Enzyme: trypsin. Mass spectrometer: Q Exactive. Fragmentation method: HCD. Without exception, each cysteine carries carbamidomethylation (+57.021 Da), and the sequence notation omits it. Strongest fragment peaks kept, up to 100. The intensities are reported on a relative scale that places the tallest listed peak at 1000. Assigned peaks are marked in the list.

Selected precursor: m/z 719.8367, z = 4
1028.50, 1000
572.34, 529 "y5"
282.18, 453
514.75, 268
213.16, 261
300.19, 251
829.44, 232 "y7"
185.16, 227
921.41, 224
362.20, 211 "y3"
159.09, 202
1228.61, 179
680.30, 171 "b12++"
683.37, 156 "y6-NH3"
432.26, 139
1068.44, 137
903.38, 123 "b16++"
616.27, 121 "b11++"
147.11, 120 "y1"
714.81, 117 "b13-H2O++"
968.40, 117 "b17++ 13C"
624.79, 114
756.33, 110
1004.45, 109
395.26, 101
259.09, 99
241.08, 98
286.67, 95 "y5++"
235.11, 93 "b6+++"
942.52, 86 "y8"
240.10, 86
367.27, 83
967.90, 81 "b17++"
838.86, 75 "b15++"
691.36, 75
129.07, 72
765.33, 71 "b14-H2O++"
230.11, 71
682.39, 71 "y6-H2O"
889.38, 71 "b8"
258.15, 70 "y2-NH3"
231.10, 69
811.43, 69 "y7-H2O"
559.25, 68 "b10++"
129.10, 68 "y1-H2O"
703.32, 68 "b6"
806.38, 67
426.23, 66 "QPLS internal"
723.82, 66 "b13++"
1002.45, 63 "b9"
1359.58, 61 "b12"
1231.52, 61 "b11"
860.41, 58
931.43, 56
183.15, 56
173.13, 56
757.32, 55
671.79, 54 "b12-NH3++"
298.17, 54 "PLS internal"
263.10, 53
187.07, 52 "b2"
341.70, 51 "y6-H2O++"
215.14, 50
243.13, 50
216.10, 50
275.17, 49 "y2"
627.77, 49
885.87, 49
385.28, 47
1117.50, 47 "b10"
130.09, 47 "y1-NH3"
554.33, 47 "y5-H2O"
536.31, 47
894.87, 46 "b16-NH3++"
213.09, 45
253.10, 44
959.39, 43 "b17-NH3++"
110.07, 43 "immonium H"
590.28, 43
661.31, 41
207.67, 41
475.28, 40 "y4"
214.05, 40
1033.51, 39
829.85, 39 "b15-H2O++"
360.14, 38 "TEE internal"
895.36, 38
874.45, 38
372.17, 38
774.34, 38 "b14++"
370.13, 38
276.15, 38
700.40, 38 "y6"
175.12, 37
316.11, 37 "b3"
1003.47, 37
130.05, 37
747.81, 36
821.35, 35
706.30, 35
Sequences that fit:
  ADELHHGEIDNQSTEEEIEQPLSQK [firm, 99%]
Chemical formula: C119H186N34O49
Share of listed intensity explained: 40%
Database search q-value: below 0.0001
Observed mass: 2875.318 Da